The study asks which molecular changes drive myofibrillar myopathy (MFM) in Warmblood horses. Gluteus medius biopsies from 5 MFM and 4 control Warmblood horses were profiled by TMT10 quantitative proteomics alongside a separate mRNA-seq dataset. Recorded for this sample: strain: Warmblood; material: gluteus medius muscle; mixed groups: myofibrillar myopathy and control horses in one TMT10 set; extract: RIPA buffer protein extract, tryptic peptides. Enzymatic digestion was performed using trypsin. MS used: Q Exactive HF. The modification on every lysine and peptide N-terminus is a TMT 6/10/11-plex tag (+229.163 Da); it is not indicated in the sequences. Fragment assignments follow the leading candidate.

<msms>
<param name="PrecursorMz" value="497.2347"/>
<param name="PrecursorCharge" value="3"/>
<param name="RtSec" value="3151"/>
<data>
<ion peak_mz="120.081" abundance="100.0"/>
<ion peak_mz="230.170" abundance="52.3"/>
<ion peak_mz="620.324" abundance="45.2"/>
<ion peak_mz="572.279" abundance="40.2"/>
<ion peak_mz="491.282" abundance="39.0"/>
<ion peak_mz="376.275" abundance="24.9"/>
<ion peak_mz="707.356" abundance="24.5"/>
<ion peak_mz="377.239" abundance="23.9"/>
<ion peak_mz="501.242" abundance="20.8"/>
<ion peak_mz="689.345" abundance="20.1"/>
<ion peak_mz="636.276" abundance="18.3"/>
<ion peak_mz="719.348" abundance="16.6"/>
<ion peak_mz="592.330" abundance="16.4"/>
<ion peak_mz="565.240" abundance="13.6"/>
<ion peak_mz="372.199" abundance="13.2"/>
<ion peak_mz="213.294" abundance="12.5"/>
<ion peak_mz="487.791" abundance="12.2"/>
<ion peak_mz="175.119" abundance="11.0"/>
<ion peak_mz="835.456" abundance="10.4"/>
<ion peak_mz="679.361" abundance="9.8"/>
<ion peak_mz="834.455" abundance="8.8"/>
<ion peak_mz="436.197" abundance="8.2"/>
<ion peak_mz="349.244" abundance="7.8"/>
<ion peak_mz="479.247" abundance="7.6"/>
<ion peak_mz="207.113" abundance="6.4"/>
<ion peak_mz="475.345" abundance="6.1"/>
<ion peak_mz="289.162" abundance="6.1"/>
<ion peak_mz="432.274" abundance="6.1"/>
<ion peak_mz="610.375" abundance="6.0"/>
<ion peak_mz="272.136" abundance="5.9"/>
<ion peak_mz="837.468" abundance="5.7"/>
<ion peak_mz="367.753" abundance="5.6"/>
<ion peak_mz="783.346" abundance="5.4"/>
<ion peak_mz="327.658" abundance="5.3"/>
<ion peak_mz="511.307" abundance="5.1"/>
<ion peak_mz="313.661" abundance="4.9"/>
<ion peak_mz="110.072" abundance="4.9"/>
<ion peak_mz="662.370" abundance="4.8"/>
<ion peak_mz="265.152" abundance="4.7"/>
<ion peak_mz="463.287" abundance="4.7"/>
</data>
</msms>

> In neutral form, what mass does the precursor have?
The value is 1488.682 Da, the product of (m/z − 1.00728) and 3.

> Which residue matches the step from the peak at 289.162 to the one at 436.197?
With a residue mass of 147.035, methionine (M) with oxidation matches the gap of 147.035.

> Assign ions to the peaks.
y1 +R at 175.119; y2 +N at 289.162; y3 +M[Oxidation] at 436.197; y4 +E at 565.240; y5 +A at 636.276; y6 +F at 783.346; b1 +F at 377.239; b2 +N at 491.282; b3 +E at 620.324; b4 +S at 707.356; y2-NH3 at 272.136; y3-CH4SO at 372.199; y4-CH4SO at 501.242; y5-CH4SO at 572.279; y6-CH4SO at 719.348; b4-H2O at 689.345; a1 at 349.244; a2 at 463.287; a3 at 592.330; a4 at 679.361; imm. F at 120.081; tag ion at 230.170

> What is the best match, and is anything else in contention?
FNESFAEM[Oxidation]NR - high

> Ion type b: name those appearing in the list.
b1, b2, b3 and b4.